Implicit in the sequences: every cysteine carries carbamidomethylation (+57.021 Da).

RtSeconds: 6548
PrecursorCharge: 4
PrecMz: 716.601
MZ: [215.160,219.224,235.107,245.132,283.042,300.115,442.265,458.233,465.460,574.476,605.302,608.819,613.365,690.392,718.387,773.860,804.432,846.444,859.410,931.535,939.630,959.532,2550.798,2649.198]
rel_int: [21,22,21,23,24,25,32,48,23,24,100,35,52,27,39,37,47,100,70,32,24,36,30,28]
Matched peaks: 245.132 int LM; 300.115 int DPS; 458.233 b4; 605.302 b5; 690.392 a6; 718.387 b6; 846.444 b7; 859.410 y8; 931.535 a8; 959.532 b8
Candidate sequences: {"SRVDFLQLMIDSQNNKDPSGVEQDK": "very likely"}
Theoretical neutral mass: 2862.3818 Da | Share of listed intensity explained: 54% | Taxon: Sparus aurata | Stretches of unproven order: S1-D4, M9-D17, P18-K25

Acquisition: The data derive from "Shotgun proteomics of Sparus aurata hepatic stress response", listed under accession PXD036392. The biological source of the sample is Sparus aurata. Experimental condition: material: liver; trial: overcrowding; time: 54 days. The digesting enzyme was trypsin. Instrument: Q Exactive.